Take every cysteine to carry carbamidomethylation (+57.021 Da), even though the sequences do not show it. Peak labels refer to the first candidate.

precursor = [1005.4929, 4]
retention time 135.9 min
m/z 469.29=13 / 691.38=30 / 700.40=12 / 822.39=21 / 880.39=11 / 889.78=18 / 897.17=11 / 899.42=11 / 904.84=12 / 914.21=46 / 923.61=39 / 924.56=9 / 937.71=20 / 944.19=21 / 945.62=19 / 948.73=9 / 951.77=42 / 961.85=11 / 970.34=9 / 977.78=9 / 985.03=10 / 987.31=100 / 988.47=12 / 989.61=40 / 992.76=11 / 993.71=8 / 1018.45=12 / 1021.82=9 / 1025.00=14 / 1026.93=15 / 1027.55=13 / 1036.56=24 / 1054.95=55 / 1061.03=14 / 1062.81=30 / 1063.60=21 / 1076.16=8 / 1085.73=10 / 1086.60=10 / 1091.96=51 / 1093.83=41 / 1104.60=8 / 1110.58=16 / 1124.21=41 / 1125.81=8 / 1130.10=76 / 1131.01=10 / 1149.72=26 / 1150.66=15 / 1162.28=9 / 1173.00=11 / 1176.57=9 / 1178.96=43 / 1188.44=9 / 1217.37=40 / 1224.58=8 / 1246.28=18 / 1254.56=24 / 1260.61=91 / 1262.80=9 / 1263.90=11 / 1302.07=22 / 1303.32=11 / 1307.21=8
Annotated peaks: 691.38 y(6) | 822.39 y(7) | 923.61 y(8) | 1036.56 y(9) | 1149.72 y(10) | 1262.80 y(11) | 700.40 y(12)++ | 1093.83 y(19)++ | 1162.28 y(20)++ | 1091.96 y(28)+++ | 1178.96 y(30)+++ | 1217.37 y(31)+++ | 944.19 y(16)++ or y(24)+++ | 987.31 y(17)++ or y(25)+++ | 924.56 y(8) 13C | 1150.66 y(10) 13C
Rank 1: QIEDFNSNIEYNQTHPDSIFVQHLLITMPQSFGR (very strong, 99%)
Modified residues: none | Theoretical neutral mass: 4017.9320 Da | Precursor mass error: +2.6 ppm | Matched intensity: 35% | From protein: N-acetyltransferase family protein (NWMN_2596, A0A0H3KAT2) | Position in protein: 185-218 | Protein's organism: Staphylococcus aureus | Neutral mass: 4017.942 Da

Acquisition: Sample source (organism): Staphylococcus aureus subsp. aureus str. Newman. The proteins underwent trypsin digestion. The fragments were produced by CID. Fragment tolerance: 0.5 m/z.